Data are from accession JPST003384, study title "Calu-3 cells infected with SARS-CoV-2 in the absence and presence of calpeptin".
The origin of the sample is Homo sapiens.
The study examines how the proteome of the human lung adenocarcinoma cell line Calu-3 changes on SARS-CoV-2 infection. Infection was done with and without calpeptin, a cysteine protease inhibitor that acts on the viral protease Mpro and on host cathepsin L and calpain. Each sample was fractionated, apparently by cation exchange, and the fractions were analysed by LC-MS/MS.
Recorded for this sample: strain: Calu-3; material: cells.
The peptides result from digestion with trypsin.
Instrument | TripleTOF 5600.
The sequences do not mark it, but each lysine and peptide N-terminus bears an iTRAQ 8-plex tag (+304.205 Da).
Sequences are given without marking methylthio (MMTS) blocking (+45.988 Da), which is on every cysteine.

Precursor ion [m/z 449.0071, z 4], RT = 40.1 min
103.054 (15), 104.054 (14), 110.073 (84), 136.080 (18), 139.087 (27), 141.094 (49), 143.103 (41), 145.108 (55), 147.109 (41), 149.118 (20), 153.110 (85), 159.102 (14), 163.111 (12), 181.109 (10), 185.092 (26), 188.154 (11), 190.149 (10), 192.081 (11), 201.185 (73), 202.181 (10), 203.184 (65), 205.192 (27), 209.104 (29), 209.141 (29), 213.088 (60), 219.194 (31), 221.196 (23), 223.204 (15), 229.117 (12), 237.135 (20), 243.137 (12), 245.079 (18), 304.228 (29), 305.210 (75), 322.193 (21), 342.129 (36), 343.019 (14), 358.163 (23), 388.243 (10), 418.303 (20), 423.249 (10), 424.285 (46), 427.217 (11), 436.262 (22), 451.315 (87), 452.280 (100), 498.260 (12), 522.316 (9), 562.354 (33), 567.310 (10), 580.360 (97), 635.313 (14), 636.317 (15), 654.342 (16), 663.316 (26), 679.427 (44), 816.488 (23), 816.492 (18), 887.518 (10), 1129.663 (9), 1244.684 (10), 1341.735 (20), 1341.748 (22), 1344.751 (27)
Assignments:
  110.07 imm(H)
  342.13 int. PDE
  358.16 int. DEL
  424.29 a1
  451.32 y1
  452.28 b1
  562.35 y2-H2O
  580.36 y2
  679.43 y3
  816.49 y4
  887.52 y5
  1129.66 y7
  1244.68 y8
  1341.74 y9
Proposed sequence: FPDELAHVEK
Match confidence: 99%
PTMs: only the fixed ones
Formula: C68[13C]14H129N19[15N]2O23
Precursor error: +0.7 ppm
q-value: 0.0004
From protein: Protein diaphanous homolog 1 (DIAPH1, O60610)
Taxon: Homo sapiens
Observed mass: 1791.999 Da
Order taken from the database: E4-L5